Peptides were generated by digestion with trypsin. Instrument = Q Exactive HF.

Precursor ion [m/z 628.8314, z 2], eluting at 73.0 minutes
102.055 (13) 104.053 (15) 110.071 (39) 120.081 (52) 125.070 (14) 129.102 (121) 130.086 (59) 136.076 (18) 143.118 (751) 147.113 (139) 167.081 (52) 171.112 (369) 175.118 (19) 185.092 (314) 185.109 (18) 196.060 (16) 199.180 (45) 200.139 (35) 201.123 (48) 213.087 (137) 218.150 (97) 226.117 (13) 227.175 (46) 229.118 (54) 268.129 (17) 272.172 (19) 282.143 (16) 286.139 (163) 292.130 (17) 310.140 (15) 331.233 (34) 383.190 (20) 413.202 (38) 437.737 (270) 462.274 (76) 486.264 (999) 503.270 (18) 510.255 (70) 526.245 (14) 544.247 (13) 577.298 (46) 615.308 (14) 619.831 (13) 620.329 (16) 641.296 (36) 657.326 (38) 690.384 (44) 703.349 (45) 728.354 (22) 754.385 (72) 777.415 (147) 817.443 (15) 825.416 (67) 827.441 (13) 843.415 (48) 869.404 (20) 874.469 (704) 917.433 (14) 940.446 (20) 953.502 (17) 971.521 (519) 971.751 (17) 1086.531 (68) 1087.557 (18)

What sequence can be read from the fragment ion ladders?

A precursor at m/z 628.8314 with charge 2+ means a neutral mass of 1255.648 Da.

Reading from the C-terminal end, the y series starts at water plus a proton (19.018):
y1 147.113: +128.095 = K
y2 218.150: +71.037 = A
y3 331.233: +113.083 = L/I
y4 462.274: +131.041 = M
y5 577.298: +115.024 = D
y6 690.384: +113.086 = L/I
y7 777.415: +87.031 = S
y8 874.469: +97.054 = P
y9 971.521: +97.052 = P
Subtract the last y ion from the whole peptide (MH+): 285.13 = possibly E + R, or V + W

b series, read from the N-terminus, beginning at a proton (1.007):
b2 171.112: +170.105 = possibly A + V, or G + L/I
b3 286.139: +115.027 = D
b4 383.190: +97.051 = P

From these steps alone: (170.105 Da)DPPSLDMLAK. Read L as L or I.

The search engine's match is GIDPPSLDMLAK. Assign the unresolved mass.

GI weighs 170.106, for the gap of 170.105.
Whole peptide: calculated 1255.648 Da, measured 1255.648.

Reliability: 0.99
Peaks accounted for: 104.053 is M immonium, 129.102 is y1-18, 130.086 is y1-17, 143.118 is a2, 147.113 is y1, 167.081 is PS-18 internal, 171.112 is b2, 185.092 is PS internal, 200.139 is y2-18, 201.123 is y2-17, 213.087 is DP internal, 218.150 is y2, 229.118 is ID internal, 268.129 is b3-18, 282.143 is PPS internal, 286.139 is b3, 310.140 is DPP internal, 331.233 is y3, 383.190 is b4, 413.202 is PSLD internal, 437.737 is y8^2, 462.274 is y4, 486.264 is y9^2, 510.255 is PPSLD internal, 544.247 is PSLDM internal, 577.298 is y5, 619.831 is prec-18^2, 620.329 is prec-18^2 13C, 641.296 is PPSLDM internal, 657.326 is PSLDML internal, 690.384 is y6, 777.415 is y7, 874.469 is y8, 953.502 is y9-18, 971.521 is y9